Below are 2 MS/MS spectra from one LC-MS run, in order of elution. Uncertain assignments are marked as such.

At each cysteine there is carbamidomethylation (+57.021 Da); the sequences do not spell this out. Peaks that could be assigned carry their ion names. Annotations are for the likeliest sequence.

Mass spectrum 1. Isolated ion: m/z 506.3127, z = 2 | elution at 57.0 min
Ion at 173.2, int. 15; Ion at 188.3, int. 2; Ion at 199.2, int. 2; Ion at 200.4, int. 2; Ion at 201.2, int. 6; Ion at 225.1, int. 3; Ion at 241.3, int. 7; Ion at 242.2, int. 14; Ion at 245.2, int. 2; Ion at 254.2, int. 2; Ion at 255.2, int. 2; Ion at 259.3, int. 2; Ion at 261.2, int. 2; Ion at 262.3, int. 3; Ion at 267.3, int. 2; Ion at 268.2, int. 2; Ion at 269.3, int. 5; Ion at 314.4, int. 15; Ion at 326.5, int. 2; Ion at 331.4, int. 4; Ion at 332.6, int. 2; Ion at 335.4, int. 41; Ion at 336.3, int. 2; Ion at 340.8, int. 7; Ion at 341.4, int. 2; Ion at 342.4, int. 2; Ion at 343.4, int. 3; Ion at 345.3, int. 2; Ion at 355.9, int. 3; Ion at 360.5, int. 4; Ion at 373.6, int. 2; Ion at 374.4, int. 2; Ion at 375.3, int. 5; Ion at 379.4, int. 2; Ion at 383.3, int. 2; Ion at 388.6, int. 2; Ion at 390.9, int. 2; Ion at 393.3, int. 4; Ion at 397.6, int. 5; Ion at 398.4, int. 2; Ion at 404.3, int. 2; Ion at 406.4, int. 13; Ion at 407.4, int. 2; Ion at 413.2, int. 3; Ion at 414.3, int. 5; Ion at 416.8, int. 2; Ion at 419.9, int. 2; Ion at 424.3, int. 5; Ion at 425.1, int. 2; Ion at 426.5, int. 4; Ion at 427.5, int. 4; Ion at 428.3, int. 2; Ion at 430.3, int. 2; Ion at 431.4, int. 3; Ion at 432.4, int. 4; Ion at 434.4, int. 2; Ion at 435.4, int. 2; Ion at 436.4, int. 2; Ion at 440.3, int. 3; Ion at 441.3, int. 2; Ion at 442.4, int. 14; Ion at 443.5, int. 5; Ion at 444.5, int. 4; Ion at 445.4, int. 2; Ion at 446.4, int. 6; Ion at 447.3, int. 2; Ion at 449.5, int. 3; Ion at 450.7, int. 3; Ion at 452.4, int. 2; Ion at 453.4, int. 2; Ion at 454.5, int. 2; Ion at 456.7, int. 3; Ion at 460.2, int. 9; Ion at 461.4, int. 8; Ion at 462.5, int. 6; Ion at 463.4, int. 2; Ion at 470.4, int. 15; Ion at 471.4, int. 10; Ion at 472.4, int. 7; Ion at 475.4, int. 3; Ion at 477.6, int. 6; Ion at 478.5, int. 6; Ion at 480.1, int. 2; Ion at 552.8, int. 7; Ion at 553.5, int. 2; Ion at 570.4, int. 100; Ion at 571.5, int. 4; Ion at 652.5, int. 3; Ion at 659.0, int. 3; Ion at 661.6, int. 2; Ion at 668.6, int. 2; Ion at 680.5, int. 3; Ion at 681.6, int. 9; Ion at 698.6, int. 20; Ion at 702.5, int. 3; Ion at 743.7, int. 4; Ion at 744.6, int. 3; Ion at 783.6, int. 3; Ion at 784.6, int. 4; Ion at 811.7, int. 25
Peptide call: not identified
Neutral mass: 1010.611 Da

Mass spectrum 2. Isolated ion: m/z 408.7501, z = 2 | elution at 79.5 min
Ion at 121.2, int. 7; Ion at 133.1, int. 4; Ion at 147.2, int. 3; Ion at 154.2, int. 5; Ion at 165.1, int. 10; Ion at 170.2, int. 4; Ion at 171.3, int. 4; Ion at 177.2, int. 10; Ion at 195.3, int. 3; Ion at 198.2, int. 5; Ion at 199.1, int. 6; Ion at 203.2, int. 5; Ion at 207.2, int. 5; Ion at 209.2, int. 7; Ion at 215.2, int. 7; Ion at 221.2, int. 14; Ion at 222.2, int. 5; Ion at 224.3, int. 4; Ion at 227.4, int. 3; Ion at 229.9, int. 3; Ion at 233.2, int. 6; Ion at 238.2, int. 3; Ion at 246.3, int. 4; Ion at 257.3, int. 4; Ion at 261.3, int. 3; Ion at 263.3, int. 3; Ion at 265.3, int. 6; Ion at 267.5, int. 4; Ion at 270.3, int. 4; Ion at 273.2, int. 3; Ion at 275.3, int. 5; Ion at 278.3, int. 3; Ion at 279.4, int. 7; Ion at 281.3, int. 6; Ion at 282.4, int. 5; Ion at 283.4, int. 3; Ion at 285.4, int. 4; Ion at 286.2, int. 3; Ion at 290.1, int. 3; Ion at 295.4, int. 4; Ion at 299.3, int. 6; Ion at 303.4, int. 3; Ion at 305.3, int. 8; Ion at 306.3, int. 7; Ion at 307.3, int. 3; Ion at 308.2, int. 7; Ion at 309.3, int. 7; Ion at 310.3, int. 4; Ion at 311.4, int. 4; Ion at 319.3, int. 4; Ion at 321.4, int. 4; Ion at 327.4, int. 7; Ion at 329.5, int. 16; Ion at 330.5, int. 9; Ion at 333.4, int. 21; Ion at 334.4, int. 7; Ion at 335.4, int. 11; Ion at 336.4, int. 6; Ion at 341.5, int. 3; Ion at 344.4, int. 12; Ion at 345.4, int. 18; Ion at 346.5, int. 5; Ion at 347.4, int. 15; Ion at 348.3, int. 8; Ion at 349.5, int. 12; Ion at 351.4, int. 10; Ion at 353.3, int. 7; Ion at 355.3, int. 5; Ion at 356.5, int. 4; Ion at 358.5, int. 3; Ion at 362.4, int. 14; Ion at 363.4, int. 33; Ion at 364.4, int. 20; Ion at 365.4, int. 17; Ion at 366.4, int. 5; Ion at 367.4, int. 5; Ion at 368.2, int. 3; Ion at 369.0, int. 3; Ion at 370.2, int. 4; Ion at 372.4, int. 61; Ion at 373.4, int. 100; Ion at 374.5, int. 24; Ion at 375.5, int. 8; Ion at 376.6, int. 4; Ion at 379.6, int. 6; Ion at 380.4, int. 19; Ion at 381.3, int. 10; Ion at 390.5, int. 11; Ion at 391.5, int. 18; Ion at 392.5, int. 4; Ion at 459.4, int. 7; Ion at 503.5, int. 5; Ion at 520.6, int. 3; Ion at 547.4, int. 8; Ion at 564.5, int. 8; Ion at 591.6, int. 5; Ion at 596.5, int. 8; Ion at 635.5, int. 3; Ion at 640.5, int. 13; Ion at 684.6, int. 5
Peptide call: unassigned
Neutral mass: 815.486 Da

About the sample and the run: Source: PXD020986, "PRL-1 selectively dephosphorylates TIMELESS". Organism: Drosophila melanogaster. Sample conditions: strain: S2; material: cells, immunoprecipitated gel band. Protease for the digest: trypsin. Peptides were fragmented with CID and the spectra were recorded on LTQ Orbitrap Elite. Fragment m/z values are accurate only to about 0.5.